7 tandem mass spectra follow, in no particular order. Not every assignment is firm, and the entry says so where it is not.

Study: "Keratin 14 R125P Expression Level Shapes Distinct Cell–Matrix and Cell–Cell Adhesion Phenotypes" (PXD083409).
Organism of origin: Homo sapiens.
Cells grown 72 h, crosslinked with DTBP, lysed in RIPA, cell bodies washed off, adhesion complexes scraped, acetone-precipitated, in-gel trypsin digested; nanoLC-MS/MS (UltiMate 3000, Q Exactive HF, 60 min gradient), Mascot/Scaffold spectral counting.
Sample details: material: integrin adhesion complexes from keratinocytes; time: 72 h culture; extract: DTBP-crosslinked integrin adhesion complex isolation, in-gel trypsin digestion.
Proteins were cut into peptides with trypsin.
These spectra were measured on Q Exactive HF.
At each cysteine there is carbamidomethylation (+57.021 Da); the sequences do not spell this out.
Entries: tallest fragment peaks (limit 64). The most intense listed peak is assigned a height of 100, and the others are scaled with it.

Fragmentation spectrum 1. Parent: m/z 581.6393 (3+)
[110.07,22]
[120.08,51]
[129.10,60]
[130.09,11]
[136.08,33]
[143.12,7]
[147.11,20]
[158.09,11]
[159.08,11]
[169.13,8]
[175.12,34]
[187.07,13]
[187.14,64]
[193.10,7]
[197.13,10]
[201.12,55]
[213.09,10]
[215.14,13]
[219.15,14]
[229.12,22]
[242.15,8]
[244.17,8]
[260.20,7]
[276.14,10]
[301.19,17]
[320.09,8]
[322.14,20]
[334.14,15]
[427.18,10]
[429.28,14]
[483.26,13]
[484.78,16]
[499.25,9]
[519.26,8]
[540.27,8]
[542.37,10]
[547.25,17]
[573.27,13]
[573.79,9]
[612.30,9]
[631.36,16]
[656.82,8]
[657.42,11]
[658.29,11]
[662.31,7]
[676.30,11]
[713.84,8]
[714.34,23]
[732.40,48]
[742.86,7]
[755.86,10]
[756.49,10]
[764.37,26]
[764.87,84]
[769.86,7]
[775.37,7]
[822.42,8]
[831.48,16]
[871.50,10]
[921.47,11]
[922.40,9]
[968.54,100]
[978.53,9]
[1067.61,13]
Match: VEGDM(ox)KVPDVDIKGPK (confidence 99%)
PTMs: oxidation on M5 | Elemental formula: C75H127N19O26S | Precursor error: +2.3 ppm | Organism: Homo sapiens
Interpreted peaks:
- 147.11: y1
- 244.17: y2
- 301.19: y3
- 429.28: y4
- 542.37: y5
- 871.50: y8
- 968.54: y9
- 484.78: y9 2+
- 1067.61: y10
- 822.42: y15 2+
- 229.12: b2
- 676.30: b6
- 775.37: b7
- 129.10: y1-H2O
- 130.09: y1-NH3
- 612.30: b6-CH4SO
- 658.29: b6-H2O
- 201.12: a2
- 320.09: internal-GDM(ox)
- 540.27: internal-PDVDI

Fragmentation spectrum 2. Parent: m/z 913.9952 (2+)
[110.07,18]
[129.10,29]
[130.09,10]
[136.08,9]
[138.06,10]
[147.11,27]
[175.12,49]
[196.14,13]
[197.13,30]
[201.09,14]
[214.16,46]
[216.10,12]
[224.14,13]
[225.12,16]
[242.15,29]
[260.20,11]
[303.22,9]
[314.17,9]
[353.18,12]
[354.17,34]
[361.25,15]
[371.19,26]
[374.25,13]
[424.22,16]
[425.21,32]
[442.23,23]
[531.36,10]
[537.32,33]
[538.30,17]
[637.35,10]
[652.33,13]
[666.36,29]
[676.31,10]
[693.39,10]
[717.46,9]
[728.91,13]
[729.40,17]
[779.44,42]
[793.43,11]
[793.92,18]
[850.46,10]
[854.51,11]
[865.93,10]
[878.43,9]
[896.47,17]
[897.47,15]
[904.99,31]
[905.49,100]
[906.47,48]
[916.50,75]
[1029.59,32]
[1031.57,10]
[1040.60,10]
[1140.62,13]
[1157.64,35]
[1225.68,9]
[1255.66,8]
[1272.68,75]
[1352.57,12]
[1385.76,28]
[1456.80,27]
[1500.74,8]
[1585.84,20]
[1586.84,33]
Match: QLEAIDQLHLEYAKR (confidence 99%)
PTMs: none | Elemental formula: C81H131N23O25 | Precursor error: +3.9 ppm | Organism: Homo sapiens
Interpreted peaks:
- 175.12: y1
- 303.22: y2
- 374.25: y3
- 537.32: y4
- 666.36: y5
- 779.44: y6
- 916.50: y7
- 1029.59: y8
- 1157.64: y9
- 1272.68: y10
- 1385.76: y11
- 693.39: y11 2+
- 1456.80: y12
- 728.91: y12 2+
- 1585.84: y13
- 793.43: y13 2+
- 242.15: b2
- 371.19: b3
- 442.23: b4
- 1140.62: y9-NH3
- 1255.66: y10-NH3
- 224.14: b2-H2O
- 225.12: b2-NH3
- 353.18: b3-H2O
- 354.17: b3-NH3
- 424.22: b4-H2O
- 425.21: b4-NH3
- 652.33: b6-H2O
- 214.16: a2
- 904.99: prec-H2O 2+
- 905.49: prec-NH3 2+
- 201.09: internal-EA
- 314.17: internal-LEA
- 110.07: imm. H
- 136.08: imm. Y
- 729.40: y12 2+ iso1
- 1586.84: y13 iso1

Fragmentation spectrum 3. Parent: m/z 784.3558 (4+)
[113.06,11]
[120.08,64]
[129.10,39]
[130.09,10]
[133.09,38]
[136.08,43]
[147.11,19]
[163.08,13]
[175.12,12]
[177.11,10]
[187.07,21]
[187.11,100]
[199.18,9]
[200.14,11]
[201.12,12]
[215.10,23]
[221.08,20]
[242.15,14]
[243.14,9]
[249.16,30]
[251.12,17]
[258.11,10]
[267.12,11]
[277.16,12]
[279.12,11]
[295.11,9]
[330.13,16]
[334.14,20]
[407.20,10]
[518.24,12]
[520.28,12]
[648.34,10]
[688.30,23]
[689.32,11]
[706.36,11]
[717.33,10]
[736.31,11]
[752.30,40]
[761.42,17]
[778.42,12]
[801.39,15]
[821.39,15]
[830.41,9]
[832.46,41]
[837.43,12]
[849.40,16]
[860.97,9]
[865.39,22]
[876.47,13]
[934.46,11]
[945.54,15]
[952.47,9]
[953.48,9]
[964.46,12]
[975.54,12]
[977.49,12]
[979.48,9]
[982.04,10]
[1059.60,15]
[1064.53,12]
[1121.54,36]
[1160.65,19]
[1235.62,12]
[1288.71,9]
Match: MFFDAELSQM(ox)QTHVSDTSVVLSM(ox)DNNR (confidence 75%); or M(ox)FFDAELSQMQTHVSDTSVVLSM(ox)DNNR (confidence 10%)
Organism: Homo sapiens
Interpreted peaks, assuming the first:
- 175.12: y1
- 518.24: y4
- 752.30: y6
- 865.39: y7
- 964.46: y8
- 689.32: y18 3+
- 279.12: b2
- 801.39: y7-CH4SO
- 251.12: a2
- 120.08: imm. F

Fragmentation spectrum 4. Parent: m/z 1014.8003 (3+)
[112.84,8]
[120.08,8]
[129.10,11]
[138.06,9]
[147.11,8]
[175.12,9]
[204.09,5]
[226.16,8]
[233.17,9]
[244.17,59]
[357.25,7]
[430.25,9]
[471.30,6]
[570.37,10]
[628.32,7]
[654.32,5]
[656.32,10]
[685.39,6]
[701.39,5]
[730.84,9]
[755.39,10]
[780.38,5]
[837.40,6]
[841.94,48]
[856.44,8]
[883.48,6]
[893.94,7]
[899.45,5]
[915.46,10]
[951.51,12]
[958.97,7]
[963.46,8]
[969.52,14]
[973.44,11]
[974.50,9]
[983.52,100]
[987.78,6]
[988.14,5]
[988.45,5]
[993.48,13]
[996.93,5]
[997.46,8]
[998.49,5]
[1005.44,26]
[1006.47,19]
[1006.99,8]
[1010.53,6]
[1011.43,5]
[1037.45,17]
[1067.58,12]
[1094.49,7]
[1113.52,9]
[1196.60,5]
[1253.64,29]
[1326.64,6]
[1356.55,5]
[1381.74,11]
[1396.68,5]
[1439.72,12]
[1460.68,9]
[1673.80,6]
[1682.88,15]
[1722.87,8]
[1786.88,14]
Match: FLSNGHVTIPGQQDKDM(ox)FQETM(ox)EAMR (confidence 35%); or FLSNGHVTIPGQQDKDM(ox)FQETMEAM(ox)R (confidence 25%); or other (confidence 40%)
Interpreted peaks, assuming the first:
- 175.12: y1
- 1011.43: y8
- 1037.45: y17 2+
- 656.32: b6
- 755.39: b7
- 856.44: b8
- 969.52: b9
- 1094.49: y9-CH4SO
- 1356.55: y11-CH4SO
- 1005.44: y17-CH4SO 2+
- 951.51: b9-H2O
- 233.17: a2
- 628.32: a6
- 120.08: imm. F

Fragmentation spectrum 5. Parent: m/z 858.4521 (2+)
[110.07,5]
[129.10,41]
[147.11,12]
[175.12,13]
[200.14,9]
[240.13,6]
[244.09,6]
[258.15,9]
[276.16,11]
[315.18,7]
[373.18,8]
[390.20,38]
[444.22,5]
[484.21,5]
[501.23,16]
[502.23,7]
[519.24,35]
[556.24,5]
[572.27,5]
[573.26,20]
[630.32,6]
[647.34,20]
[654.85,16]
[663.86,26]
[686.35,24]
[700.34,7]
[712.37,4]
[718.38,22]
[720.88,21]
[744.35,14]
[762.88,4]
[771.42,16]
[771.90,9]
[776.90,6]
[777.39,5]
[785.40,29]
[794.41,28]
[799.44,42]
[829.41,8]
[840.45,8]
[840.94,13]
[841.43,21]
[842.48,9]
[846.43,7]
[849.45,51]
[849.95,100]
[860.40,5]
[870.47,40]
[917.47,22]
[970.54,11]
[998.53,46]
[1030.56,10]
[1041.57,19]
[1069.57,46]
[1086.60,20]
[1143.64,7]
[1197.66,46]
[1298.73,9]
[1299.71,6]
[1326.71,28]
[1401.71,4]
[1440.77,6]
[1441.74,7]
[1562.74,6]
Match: ASREEILAQAKENEK (confidence 99%)
PTMs: none | Elemental formula: C71H122N22O27 | Precursor error: +2.7 ppm | Organism: Homo sapiens
Interpreted peaks:
- 147.11: y1
- 276.16: y2
- 390.20: y3
- 519.24: y4
- 647.34: y5
- 718.38: y6
- 846.43: y7
- 917.47: y8
- 1030.56: y9
- 1143.64: y10
- 315.18: b3
- 444.22: b4
- 573.26: b5
- 686.35: b6
- 799.44: b7
- 870.47: b8
- 998.53: b9
- 1069.57: b10
- 1197.66: b11
- 1326.71: b12
- 663.86: b12 2+
- 720.88: b13 2+
- 785.40: b14 2+
- 129.10: y1-H2O
- 258.15: y2-H2O
- 501.23: y4-H2O
- 630.32: y5-NH3
- 829.41: y7-NH3
- 556.24: b5-NH3
- 654.85: b12-H2O 2+
- 712.37: b13-NH3 2+
- 842.48: a8
- 970.54: a9
- 1041.57: a10
- 849.45: prec-H2O 2+
- 849.95: prec-NH3 2+
- 200.14: internal-AK
- 244.09: internal-EN
- 502.23: internal-SREE

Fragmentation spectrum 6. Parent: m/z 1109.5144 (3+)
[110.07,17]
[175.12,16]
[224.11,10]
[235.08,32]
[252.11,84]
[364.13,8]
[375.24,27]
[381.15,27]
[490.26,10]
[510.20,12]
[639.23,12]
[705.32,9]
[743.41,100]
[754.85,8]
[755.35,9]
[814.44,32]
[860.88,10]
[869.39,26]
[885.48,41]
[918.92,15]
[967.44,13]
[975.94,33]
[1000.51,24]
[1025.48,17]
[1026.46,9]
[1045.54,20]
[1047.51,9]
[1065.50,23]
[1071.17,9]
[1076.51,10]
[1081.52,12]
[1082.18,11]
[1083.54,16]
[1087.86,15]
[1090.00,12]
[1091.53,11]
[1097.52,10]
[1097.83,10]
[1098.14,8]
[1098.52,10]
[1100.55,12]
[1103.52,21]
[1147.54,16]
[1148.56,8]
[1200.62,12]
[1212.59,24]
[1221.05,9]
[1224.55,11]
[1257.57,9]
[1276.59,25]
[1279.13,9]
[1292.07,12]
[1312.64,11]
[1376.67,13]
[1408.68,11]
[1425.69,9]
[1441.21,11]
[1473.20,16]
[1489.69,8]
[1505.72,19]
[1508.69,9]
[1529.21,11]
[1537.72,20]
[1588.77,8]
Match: NHEEEMNALRGQVGGDVNVEM(ox)DAAPGVDLSR as its M+1 isotope (confidence 90%)
PTMs: oxidation on M21 | Elemental formula: C134H217N43O52S2
Interpreted peaks:
- 175.12: y1
- 375.24: y3
- 490.26: y4
- 743.41: y7
- 814.44: y8
- 885.48: y9
- 1000.51: y10
- 1147.54: y11
- 1276.59: y12
- 1489.69: y14
- 1588.77: y15
- 1408.68: y27 2+
- 1473.20: y28 2+
- 1537.72: y29 2+
- 1071.17: y30 3+
- 252.11: b2
- 381.15: b3
- 510.20: b4
- 1224.55: b10
- 705.32: b12 2+
- 1508.69: b13
- 754.85: b13 2+
- 869.39: b16 2+
- 918.92: b17 2+
- 975.94: b18 2+
- 1025.48: b19 2+
- 1090.00: b20 2+
- 1292.07: b24 2+
- 1083.54: y11-CH4SO
- 1212.59: y12-CH4SO
- 1376.67: y27-CH4SO 2+
- 1505.72: y29-CH4SO 2+
- 1529.21: y29-NH3 2+
- 235.08: b2-NH3
- 364.13: b3-NH3
- 860.88: b16-NH3 2+
- 967.44: b18-NH3 2+
- 224.11: a2
- 1103.52: prec-NH3 3+
- 110.07: imm. H
- 755.35: b13 2+ iso1

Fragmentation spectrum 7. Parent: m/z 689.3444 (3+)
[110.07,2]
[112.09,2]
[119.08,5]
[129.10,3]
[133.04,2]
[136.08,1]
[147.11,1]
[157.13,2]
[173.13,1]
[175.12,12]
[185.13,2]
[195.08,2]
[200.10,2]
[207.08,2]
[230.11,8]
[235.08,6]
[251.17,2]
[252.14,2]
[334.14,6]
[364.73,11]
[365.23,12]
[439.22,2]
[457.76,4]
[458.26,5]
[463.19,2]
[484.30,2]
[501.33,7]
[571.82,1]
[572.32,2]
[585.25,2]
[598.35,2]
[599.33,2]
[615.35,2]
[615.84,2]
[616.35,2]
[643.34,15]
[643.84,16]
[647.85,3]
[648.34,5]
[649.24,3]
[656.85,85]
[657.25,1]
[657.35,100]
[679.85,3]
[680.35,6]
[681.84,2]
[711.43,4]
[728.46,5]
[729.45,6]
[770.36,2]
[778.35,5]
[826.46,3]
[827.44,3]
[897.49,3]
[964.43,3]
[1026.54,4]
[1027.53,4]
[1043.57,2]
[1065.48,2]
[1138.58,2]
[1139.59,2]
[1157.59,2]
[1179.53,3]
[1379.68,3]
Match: TQIAICPNNHEVHIYEK (confidence 90%)
PTMs: only the fixed ones | Elemental formula: C90H140N26O28S | Precursor error: +3.0 ppm | Organism: Homo sapiens
Interpreted peaks:
- 147.11: y1
- 439.22: y3
- 1379.68: y11
- 770.36: y12 2+
- 230.11: b2
- 129.10: y1-H2O
- 110.07: imm. H
- 133.04: imm. C(cam)
- 136.08: imm. Y